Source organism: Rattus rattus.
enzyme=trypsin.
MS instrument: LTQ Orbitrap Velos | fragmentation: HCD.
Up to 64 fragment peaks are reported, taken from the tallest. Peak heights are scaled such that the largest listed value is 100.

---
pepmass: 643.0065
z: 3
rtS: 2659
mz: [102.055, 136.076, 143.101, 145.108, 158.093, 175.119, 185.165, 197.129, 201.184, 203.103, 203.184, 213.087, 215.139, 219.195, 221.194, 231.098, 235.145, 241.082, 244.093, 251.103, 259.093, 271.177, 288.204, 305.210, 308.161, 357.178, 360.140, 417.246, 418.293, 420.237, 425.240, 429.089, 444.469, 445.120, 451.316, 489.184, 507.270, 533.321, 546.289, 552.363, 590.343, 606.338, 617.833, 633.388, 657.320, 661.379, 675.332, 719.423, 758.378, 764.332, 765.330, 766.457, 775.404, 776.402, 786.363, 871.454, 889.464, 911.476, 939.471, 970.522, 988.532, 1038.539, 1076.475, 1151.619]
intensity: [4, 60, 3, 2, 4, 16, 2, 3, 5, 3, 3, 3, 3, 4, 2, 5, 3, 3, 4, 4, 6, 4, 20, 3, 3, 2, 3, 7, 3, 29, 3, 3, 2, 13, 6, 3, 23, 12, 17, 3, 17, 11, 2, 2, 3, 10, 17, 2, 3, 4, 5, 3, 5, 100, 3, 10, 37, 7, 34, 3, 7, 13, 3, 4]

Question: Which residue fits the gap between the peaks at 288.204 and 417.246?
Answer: Spacing 129.042 -> glutamate (E), residue mass 129.043.

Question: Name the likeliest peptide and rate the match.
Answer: (itraq8)-DLGADYVLTEEELR (90%)

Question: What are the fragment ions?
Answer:
m/z 102.055: imm(E)
m/z 136.076: imm(Y)
m/z 158.093: y1-NH3
m/z 175.119: y1
m/z 197.129: LT-H2O internal
m/z 203.103: TE-CO internal
m/z 213.087: TE-H2O internal
m/z 215.139: LT internal
m/z 231.098: TE internal
m/z 241.082: EE-H2O internal
m/z 244.093: GAD internal
m/z 259.093: EE internal
m/z 271.177: y2-NH3
m/z 288.204: y2
m/z 305.210: tag ion
m/z 357.178: LGAD internal
m/z 360.140: TEE internal
m/z 417.246: y3
m/z 420.237: b1
m/z 489.184: TEEE internal
m/z 533.321: b2
m/z 546.289: y4
m/z 590.343: b3
m/z 633.388: a4
m/z 657.320: y5-H2O
m/z 661.379: b4
m/z 675.332: y5
m/z 776.402: b5
m/z 871.454: y7-H2O
m/z 889.464: y7
m/z 911.476: a6
m/z 939.471: b6
m/z 970.522: y8-H2O
m/z 988.532: y8
m/z 1038.539: b7
m/z 1151.619: b8